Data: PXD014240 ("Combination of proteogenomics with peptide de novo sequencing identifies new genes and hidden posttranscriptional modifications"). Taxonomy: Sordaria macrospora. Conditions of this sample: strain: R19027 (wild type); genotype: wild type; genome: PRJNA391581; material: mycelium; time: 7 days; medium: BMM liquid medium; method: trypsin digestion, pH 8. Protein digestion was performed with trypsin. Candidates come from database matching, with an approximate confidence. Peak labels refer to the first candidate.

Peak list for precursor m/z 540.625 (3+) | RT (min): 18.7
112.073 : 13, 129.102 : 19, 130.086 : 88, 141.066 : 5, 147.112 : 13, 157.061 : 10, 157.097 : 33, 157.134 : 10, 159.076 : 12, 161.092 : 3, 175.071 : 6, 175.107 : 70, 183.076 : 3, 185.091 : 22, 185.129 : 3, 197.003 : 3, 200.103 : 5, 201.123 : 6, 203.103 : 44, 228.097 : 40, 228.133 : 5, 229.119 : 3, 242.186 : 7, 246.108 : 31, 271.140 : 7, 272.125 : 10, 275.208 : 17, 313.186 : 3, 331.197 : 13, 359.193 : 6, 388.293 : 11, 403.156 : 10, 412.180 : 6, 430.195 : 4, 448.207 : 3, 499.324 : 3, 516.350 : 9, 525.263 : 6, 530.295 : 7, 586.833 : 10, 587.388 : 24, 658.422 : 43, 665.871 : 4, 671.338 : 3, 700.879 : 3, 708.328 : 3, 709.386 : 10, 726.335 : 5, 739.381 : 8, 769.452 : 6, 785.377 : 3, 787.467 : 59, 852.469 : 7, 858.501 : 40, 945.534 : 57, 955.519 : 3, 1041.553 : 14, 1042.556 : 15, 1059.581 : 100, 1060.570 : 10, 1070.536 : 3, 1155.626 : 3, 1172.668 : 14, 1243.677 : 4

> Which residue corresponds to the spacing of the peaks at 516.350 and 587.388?
The residue matching the gap of 71.038 is alanine (A), residue mass 71.037.

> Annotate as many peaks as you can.
ion	m/z
y1	147.112
y2	275.208
y3	388.293
y4	516.350
y5	587.388
y6	658.422
y7	787.467
y8	858.501
y9	945.534
y10	1059.581
y10^2	530.295
y11	1172.668
y11^2	586.833
y13^2	665.871
y14^2	709.386
b2	203.103
b5	448.207
y1-18	129.102
y1-17	130.086
y4-17	499.324
y7-18	769.452
y10-18	1041.553
y10-17	1042.556
y11-17	1155.626
y14-17^2	700.879
b2-18	185.091
b3-18	272.125
b5-18	430.195
a2	175.107
int SA-18	141.066
int SS-18	157.061
int AI-28	157.134
int SA	159.076
int SS	175.071
int AI	185.129
int AQ	200.103
int SSA-18	228.097
int IN	228.133
int LK	242.186
int SSA	246.108
int AAQ	271.140
int AQL	313.186
int SSAI	359.193

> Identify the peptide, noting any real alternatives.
{"TTSSAINSAEAAQLKK": "firm, 99%"}